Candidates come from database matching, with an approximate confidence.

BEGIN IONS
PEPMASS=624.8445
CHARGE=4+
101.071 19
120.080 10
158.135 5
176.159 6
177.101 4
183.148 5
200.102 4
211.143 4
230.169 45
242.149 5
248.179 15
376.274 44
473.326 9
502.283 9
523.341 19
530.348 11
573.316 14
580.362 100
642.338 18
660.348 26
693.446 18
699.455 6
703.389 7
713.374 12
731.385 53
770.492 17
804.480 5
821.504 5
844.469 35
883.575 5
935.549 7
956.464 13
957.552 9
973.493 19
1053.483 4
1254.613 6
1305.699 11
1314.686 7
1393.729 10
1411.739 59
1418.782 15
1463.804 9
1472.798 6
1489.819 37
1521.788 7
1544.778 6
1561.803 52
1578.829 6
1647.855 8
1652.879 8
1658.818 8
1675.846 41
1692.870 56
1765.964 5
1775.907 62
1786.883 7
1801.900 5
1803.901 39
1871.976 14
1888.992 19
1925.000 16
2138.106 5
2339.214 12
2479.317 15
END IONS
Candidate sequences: {"(tmt)-AGGSASALLQPLLDNQIGFK(tmt) + a potassium ion in place of a proton (+37.956 Da) (site open)": "90%"}
Ions assigned:
y1: 376.274
y2: 523.341
y3: 580.362
y4: 693.446
y5: 821.504
y6: 935.549
y9: 1314.686
y10: 1411.739
y12: 1652.879
y13: 1765.964
b4: 502.283
b5: 573.316
b6: 660.348
b7: 731.385
b8: 844.469
b9: 957.552
b14: 1561.803
b15: 1675.846
b16: 1803.901
y5-NH3: 804.480
y10-H2O: 1393.729
y11-H2O: 1521.788
b6-H2O: 642.338
b7-H2O: 713.374
b14-NH3: 1544.778
b15-NH3: 1658.818
b16-NH3: 1786.883
a7: 703.389
a15: 1647.855
a16: 1775.907
PL-CO internal: 183.148
PL internal: 211.143
LQ internal: 242.149
immonium Q: 101.071
immonium F: 120.080
whole tag: 230.169

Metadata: Sample organism: Nematostella vectensis. Experimental condition: material: decellularized mesoglea (extracellular matrix). The sample was digested using trypsin. The measurements were made on Q Exactive.